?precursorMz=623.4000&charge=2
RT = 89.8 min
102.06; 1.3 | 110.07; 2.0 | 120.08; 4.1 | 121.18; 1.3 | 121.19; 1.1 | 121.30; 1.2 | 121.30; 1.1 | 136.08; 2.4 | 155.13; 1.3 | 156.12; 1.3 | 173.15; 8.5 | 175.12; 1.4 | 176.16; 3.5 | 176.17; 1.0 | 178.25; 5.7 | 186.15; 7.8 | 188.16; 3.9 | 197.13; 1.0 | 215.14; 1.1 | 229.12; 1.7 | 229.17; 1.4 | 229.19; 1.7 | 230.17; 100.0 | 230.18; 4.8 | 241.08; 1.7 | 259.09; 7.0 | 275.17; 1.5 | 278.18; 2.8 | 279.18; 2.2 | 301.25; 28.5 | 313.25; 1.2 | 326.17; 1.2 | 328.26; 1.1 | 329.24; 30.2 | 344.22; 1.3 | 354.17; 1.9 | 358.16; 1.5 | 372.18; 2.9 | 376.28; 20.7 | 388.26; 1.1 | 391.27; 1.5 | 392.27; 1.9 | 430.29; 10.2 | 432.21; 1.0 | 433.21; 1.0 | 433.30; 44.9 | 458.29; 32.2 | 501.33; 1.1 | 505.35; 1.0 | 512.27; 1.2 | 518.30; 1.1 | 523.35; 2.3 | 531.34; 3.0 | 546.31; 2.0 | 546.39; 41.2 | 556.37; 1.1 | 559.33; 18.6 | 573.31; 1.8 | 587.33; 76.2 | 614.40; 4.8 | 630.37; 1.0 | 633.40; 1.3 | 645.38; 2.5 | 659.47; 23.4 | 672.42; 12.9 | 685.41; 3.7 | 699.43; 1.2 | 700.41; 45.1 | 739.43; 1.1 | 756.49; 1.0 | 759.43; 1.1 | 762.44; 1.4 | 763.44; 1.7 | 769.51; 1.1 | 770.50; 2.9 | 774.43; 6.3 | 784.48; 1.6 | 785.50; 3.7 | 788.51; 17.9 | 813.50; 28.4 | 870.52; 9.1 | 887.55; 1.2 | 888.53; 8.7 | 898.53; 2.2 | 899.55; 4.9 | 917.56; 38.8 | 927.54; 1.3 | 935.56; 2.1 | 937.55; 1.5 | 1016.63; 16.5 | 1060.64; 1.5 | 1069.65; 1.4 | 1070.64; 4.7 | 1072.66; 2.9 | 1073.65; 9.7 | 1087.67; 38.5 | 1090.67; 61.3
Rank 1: (tmt)-VEEILGK(tmt), 99%
Elemental formula: C51[13C]8H102N10[15N]2O16; Calculated monoisotopic mass: 1244.7746 Da; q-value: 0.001; Organism: Desulfitobacterium hafniense; Neutral mass: 1244.785 Da; Residues the ladder does not order: none
Identified fragments:
imm E 102.06
cleaved tag 230.17
int. EE-H2O 241.08
int. EE 259.09
a1 301.25
b1 329.24
int. EEI-H2O 354.17
int. EEI 372.18
y1 376.28
a2 430.29
y2 433.30
b2 458.29
y3 546.39
a3 559.33
b3 587.33
precursor-H2O 2+ 614.40
y4 659.47
a4 672.42
b4 700.41
y5-H2O 770.50
a5 785.50
y5 788.51
b5 813.50
b6 870.52
y6-H2O 899.55
y6 917.56

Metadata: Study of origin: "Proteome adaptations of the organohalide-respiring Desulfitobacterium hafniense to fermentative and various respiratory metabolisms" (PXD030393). Organism of origin: Desulfitobacterium hafniense DCB-2. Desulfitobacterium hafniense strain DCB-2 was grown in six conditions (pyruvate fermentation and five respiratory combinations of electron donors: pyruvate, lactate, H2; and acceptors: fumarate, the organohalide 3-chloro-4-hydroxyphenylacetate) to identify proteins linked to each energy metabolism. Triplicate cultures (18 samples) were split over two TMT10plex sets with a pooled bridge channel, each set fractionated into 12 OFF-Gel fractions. Conditions of this sample: strain: DCB-2; material: cells; extract: OFF-Gel peptide fraction; fraction: 02. The enzyme used for digestion was trypsin. Instrument: Orbitrap Fusion Lumos (fragmentation by HCD).